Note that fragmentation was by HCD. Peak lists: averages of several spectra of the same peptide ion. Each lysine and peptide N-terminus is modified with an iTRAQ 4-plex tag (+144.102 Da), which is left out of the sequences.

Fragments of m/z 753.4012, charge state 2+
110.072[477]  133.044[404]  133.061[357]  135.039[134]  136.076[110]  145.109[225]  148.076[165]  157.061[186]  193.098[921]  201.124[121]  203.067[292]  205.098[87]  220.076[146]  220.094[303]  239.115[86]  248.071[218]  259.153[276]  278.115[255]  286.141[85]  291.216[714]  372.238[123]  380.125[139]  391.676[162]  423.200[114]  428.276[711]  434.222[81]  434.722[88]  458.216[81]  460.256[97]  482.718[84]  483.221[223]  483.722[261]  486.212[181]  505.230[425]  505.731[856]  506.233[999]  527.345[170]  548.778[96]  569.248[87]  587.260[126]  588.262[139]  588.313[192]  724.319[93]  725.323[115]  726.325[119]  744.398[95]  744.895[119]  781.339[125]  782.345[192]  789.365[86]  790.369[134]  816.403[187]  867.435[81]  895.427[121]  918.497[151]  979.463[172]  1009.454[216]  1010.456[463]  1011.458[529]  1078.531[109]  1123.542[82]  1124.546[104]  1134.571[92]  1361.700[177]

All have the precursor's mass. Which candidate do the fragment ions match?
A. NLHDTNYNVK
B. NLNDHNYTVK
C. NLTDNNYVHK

Final answer: C, NLTDNNYVHK.

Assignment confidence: 0.99
Annotation: 110.072 H immonium; 136.076 Y immonium; 145.109 intact tag; 259.153 b1; 291.216 y1; 372.238 b2; 428.276 y2; 527.345 y3; 588.313 b4; 744.398 parent-H2O++; 744.895 parent-NH3++; 816.403 b6; 918.497 y6; 979.463 b7; 1078.531 b8; 1134.571 y8